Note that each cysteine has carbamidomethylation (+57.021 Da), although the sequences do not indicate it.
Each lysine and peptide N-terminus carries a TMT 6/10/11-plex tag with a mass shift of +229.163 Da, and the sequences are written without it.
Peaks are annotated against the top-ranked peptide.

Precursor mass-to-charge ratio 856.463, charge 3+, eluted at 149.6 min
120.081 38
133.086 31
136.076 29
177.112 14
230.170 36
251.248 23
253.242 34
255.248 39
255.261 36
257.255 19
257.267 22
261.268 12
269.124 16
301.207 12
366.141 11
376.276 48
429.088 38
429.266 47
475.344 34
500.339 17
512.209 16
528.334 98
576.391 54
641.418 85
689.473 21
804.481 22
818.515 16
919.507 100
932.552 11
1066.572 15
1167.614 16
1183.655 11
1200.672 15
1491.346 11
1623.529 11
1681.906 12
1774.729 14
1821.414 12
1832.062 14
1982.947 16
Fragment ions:
  376.276 y1 +K
  475.344 y2 +V
  576.391 y3 +T
  689.473 y4 +L
  818.515 y5 +E
  932.552 y6 +N
  1200.672 y9 +PGN
  301.207 b1 +A
  429.266 b2 +Q
  528.334 b3 +V
  641.418 b4 +L
  804.481 b5 +Y
  919.507 b6 +D
  1066.572 b7 +F
  1167.614 b8 +T
  1183.655 y9-NH3
  500.339 a3
  269.124 int PGN
  512.209 int PGNNE
  120.081 immonium F
  136.076 immonium Y
  230.170 whole tag
Best hit: AQVLYDFTAEPGNNELTVK
Certainty: 99%
Chemical formula: C110[13C]8H185N25[15N]2O36
Monoisotopic mass: 2566.3685 Da
Matched intensity: 67%
Backbone bonds with an ion: 15 of 18
Measured neutral mass: 2566.367 Da
Order not fixed by the main ion series: A9-E10, P11-N13

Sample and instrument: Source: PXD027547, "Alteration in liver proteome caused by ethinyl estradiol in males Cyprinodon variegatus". Taxon: Cyprinodon variegatus. Protease for the digest: trypsin. The spectra were recorded on LTQ Orbitrap Elite.